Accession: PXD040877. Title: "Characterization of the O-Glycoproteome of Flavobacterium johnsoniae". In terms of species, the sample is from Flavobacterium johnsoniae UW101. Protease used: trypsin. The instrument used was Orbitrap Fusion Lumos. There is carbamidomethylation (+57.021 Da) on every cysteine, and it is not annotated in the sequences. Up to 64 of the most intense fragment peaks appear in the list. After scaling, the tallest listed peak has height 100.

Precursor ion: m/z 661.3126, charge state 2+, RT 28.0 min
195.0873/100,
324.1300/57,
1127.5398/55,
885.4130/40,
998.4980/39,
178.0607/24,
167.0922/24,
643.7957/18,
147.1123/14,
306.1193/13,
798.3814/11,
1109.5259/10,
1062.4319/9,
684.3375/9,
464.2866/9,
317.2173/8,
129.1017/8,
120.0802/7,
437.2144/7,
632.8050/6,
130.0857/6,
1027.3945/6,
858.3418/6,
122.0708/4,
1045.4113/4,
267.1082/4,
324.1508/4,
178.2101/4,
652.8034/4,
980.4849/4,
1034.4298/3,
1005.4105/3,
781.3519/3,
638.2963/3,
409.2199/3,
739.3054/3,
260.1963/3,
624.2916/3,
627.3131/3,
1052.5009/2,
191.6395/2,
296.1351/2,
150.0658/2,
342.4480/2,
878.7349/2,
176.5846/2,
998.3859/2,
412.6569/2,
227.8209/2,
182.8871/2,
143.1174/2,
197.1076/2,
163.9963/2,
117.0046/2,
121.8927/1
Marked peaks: y1 = 147.1123, y2 = 260.1963, y3 = 317.2173, y4 = 464.2866, y5 = 627.3131, y6 = 684.3375, y7 = 798.3814, y8 = 885.4130, y9 = 998.4980, y10 = 1127.5398, y11(2+) = 632.8050, b2 = 195.0873, b3 = 324.1300, b4 = 437.2144, b8 = 858.3418, b9 = 1005.4105, b10 = 1062.4319, y1-H2O = 129.1017, y1-NH3 = 130.0857, y7-NH3 = 781.3519, y9-H2O = 980.4849, y10-H2O = 1109.5259, y11-NH3(2+) = 624.2916, b3-H2O = 306.1193, b10-NH3 = 1045.4113, a2 = 167.0922, a3 = 296.1351, a4 = 409.2199, a10 = 1034.4298, p-NH3(2+) = 652.8034, int HE = 267.1082, Imm-F = 120.0802
Candidate: GHELSNGM(+31.99)FGIK (0.90)
PTMs: dioxidation on M8
Elemental formula: C56H88N16O19S
Calculated monoisotopic mass: 1320.6132 Da
Precursor mass error: -2.0 ppm
Share of listed intensity explained: 83%
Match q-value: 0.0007
Organism: Flavobacterium johnsoniae
Measured neutral mass: 1320.611 Da
Residues whose order the peaks leave open: none